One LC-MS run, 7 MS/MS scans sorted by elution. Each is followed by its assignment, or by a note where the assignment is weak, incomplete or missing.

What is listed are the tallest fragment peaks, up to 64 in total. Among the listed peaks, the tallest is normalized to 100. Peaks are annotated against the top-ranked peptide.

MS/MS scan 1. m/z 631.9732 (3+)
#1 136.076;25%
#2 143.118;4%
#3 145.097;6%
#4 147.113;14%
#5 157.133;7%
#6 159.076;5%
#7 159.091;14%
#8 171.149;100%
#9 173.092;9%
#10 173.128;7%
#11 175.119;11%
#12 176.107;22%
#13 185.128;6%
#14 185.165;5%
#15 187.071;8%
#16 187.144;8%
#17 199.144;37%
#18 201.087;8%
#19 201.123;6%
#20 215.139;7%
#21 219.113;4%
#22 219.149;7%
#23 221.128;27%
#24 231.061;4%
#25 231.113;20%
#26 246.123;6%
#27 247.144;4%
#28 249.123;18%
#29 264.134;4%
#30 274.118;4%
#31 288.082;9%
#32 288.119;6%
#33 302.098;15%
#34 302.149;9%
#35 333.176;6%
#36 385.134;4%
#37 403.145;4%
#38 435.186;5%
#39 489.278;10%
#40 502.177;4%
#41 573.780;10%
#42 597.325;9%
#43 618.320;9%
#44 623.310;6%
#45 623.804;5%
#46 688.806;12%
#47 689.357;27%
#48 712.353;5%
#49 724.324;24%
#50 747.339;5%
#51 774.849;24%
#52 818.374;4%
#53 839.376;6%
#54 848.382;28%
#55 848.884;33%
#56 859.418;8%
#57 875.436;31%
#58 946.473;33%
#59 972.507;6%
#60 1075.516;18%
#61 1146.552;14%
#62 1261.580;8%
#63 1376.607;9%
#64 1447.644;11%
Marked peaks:
y1 147.113
y3 333.176
y4 489.278
y12 1376.607
y12^2 688.806
y13 1447.644
y13^2 724.324
y14^2 774.849
y15^2 848.382
b2 199.144
y15-18^2 839.376
a2 171.149
Imm-W 159.091
y15^2 M+1 848.884
Potential peptides:
- VVFTAEDAEAWN(deam)ARGEK | 0.60
- other | 0.40

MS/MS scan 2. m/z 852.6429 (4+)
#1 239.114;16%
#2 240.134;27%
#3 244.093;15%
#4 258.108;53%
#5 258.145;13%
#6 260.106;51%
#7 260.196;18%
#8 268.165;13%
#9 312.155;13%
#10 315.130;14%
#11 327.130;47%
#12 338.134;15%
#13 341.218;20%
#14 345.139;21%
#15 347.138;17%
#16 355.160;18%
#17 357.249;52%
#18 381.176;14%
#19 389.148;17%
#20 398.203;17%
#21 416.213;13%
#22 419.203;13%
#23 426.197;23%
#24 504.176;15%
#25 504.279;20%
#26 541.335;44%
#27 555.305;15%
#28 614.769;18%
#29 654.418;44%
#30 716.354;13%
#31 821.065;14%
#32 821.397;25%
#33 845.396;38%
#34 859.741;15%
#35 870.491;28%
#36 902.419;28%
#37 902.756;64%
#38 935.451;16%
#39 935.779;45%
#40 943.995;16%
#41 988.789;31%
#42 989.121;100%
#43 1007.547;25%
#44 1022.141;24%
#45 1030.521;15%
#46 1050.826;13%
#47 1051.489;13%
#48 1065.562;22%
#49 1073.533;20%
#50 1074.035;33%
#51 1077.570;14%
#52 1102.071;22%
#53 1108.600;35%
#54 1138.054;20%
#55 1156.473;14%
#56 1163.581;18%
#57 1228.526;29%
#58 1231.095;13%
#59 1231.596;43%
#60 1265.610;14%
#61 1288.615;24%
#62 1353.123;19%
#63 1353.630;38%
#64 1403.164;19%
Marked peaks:
y2 260.196
y3 357.249
y5 541.335
y6 654.418
y8 870.491
y9 1007.547
y9^2 504.279
y10 1108.600
y16^2 943.995
y19^2 1073.533
y20^2 1138.054
y21^2 1231.095
y21^3 821.065
y22^2 1288.615
y23^2 1353.123
y23^3 902.419
y24^3 935.451
y25^3 988.789
y27^3 1050.826
b3 258.108
b4 345.139
b4-18 327.130
b5-18 426.197
int(ASV-18) 240.134
int(ASV) 258.145
int(SVC(cam)) 347.138
int(C(cam)VE) 389.148
int(C(cam)VED) 504.176
y21^3 M+1 821.397
y23^3 M+1 902.756
y24^3 M+1 935.779
y25^3 M+1 989.121
y19^2 M+1 1074.035
y23^2 M+1 1353.630
Potential peptides:
- GEASVC(cam)VEDWESGDR(me)FTC(cam)TVTHTDLPSPLK | 0.60
- GEASVC(cam)VEDWESGD(me)RFTC(cam)TVTHTDLPSPLK | 0.20
- other | 0.20

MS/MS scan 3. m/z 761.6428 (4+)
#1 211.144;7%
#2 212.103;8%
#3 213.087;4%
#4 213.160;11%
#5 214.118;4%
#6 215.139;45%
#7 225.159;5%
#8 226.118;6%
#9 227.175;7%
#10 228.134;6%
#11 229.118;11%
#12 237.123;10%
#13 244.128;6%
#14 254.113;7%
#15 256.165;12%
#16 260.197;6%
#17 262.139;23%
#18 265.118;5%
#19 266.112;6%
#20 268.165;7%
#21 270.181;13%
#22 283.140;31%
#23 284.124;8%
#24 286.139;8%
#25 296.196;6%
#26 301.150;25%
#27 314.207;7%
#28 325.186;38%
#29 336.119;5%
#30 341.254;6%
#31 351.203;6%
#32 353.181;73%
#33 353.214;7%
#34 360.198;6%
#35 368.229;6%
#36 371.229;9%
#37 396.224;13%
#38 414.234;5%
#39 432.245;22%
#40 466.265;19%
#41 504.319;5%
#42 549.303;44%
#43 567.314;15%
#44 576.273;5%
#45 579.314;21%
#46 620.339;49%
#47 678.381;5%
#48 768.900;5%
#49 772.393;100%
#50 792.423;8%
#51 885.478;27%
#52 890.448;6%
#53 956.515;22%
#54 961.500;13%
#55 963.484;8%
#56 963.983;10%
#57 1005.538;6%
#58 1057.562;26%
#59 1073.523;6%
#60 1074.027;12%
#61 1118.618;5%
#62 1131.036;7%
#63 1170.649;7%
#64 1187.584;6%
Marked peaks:
y2 262.139
y4 432.245
y5 579.314
y6 678.381
y7 792.423
y9 1005.538
y10 1118.618
y14^2 768.900
y17^2 963.484
y19^2 1073.523
y20^2 1131.036
y21^2 1187.584
b3 301.150
b4 414.234
y2-18 244.128
b3-18 283.140
b3-17 284.124
b4-18 396.224
int(VGV) 256.165
int(LVG) 270.181
int(LDG) 286.139
int(TLV-18) 296.196
int(TLV) 314.207
int(DGY) 336.119
int(TLVG) 371.229
y17^2 M+1 963.983
y19^2 M+1 1074.027
Potential peptides:
- AQTLVGVLDGYFNQGSHHLNVNVFGIDK picked at isotope +1 | 0.98

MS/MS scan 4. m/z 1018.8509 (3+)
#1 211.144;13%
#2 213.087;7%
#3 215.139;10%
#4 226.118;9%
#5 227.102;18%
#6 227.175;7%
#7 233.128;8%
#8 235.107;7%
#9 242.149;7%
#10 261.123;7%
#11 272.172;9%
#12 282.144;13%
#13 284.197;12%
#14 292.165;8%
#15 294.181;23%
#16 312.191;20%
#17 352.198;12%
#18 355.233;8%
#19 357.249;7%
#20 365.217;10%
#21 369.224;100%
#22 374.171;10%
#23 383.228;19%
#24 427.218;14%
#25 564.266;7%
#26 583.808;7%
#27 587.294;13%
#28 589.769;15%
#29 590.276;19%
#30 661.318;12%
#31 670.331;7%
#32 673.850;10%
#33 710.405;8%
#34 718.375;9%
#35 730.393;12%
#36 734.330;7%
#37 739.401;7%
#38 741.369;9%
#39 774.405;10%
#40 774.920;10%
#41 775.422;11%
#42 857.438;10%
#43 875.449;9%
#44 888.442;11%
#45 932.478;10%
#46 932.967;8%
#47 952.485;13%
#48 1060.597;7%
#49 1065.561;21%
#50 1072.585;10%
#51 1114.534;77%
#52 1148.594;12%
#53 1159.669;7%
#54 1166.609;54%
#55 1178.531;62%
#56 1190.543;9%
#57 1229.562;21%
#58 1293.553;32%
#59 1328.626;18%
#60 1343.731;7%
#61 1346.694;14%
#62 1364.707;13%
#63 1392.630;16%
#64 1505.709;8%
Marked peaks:
y2 272.172
y3 369.224
y5 587.294
y6 734.330
y10 1178.531
y10^2 589.769
y11 1293.553
y12 1392.630
y13 1505.709
b2 292.165
b6 718.375
b8 952.485
b9 1065.561
b10 1166.609
b10^2 583.808
b12 1364.707
b13^2 739.401
b14^2 774.920
y3-17 352.198
y6-64 670.331
y7-64 741.369
y8-64 888.442
y10-64 1114.534
y11-64 1229.562
y12-64 1328.626
b10-18 1148.594
b12-18 1346.694
b12-18^2 673.850
b13-18^2 730.393
int(PL) 211.144
int(DP) 213.087
int(LT) 215.139
int(PE) 227.102
int(YP-28) 233.128
int(YA) 235.107
int(YP) 261.123
int(AIV) 284.197
int(PLT-18) 294.181
int(PLT) 312.191
int(PEF) 374.171
int(ALTP) 383.228
int(PLTD) 427.218
int(PLTDYA) 661.318
y10^2 M+1 590.276
b14^2 M+1 775.422
Potential peptides:
- KYPLTDYALTPTIAIVDPEFAM(ox)SMPPR picked at isotope +1 | 0.98

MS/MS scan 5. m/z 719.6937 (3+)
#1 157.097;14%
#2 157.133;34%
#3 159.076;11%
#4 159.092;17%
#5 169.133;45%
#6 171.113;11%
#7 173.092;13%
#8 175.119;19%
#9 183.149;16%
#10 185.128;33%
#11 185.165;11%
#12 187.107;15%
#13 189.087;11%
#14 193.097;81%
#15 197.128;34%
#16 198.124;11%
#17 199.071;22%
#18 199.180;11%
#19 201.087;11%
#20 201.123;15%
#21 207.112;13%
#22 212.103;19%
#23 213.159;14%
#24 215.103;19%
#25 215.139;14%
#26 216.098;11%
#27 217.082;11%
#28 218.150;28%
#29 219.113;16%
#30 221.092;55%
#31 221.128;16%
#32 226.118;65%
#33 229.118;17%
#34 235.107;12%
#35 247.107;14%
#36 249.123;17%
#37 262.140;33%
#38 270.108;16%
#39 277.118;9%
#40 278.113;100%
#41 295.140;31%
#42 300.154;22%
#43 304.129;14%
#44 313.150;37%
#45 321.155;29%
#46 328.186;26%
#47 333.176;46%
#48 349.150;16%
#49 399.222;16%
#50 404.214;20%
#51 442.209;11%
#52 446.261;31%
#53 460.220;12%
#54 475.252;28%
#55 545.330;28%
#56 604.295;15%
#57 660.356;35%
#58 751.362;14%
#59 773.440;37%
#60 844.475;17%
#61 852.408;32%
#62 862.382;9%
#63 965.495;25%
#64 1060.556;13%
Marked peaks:
y2 218.150
y4 404.214
y5 475.252
y6 604.295
y7 751.362
y8 852.408
y9 965.495
b2 185.128
y2-17 201.123
a2 157.133
Potential peptides:
- ALFPN(deam)TYGMPVITFEAGEAK | 0.60
- ALFPNTYGMPVITFEAGEAK picked at isotope +1 | 0.30

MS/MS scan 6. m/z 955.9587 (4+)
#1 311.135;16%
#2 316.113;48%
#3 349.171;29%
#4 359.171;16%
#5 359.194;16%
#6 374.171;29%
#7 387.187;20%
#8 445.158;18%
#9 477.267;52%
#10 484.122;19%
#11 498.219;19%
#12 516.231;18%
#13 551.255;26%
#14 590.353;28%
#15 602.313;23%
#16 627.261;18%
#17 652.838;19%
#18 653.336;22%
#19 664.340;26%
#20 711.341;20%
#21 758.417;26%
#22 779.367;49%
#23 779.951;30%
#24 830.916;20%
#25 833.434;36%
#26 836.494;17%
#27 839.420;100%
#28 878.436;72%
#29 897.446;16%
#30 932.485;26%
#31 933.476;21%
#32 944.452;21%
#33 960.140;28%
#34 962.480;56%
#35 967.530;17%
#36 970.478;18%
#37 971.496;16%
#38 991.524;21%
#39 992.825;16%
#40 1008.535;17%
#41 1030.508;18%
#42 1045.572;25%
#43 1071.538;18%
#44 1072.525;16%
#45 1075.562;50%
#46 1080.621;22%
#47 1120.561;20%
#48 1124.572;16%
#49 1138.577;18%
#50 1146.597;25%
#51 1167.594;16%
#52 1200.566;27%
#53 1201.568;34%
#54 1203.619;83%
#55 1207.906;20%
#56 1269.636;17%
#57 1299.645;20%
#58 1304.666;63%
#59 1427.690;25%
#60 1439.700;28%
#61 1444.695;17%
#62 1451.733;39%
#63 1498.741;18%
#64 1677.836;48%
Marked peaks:
y3 349.171
y4 477.267
y5 590.353
y7 833.434
y8 962.480
y9 1075.562
y9^3 359.194
y10 1146.597
y11 1203.619
y11^2 602.313
y12 1304.666
y12^2 652.838
y13 1451.733
y15 1677.836
y15^2 839.420
y27^3 1030.508
b4 387.187
b5 516.231
y15-17^2 830.916
b5-18 498.219
b6-18 627.261
int(GEE) 316.113
int(PEF) 374.171
int(GEEE) 445.158
y12^2 M+1 653.336
Potential peptides:
- SLGEEESQ(deam)VFEAHLMILNDPEFTGAIENEIKDSK | 0.40
- SLGEEESQVFEAHLMILN(deam)DPEFTGAIENEIKDSK | 0.30
- SLGEEESQVFEAHLMILNDPEFTGAIENEIKDSK picked at isotope +1 | 0.20

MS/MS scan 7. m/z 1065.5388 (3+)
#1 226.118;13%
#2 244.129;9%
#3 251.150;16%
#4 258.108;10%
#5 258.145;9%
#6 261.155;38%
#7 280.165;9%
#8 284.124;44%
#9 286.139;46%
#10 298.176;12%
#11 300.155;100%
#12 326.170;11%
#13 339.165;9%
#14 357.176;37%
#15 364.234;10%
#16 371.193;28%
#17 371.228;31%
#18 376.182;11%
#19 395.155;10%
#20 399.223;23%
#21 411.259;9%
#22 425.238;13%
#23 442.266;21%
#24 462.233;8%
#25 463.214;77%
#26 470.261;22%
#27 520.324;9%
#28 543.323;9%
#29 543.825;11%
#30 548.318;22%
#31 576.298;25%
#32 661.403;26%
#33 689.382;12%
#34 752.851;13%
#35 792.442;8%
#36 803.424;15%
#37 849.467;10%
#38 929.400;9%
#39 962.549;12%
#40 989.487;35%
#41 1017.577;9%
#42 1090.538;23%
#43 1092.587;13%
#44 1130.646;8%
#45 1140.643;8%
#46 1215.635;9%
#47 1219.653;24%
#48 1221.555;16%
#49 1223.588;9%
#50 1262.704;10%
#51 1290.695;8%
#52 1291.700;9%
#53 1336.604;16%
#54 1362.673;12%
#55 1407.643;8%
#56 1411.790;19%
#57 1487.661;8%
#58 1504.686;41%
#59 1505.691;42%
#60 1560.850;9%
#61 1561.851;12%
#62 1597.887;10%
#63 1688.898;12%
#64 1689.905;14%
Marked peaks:
y2 261.155
y3 376.182
y4 463.214
y5 576.298
y6 689.382
y7 803.424
y9 989.487
y10 1090.538
y12 1336.604
y13 1407.643
y14 1504.686
y14^2 752.851
b3 300.155
b4 399.223
b5 470.261
b10 1017.577
b11 1130.646
b15 1560.850
b16 1688.898
y2-17 244.129
y14-17 1487.661
a4 371.228
a5 442.266
int(QP) 226.118
int(LH) 251.150
int(EQ) 258.108
int(PSI-18) 280.165
int(PAD) 284.124
int(ADV) 286.139
int(PSI) 298.176
int(ENL-18) 339.165
int(ENL) 357.176
int(ILH) 364.234
int(LEQ) 371.193
int(PSIL) 411.259
int(PSILH) 548.318
int(PSILHI) 661.403
y14 M+1 1505.691
b15 M+1 1561.851
b16 M+1 1689.905
Potential peptides:
- LADVAPSILHIMGLEQPADMTGENLISDNK picked at isotope +2 | 0.95

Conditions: enzyme=trypsin. MS/MS on Q Exactive, fragmentation by HCD.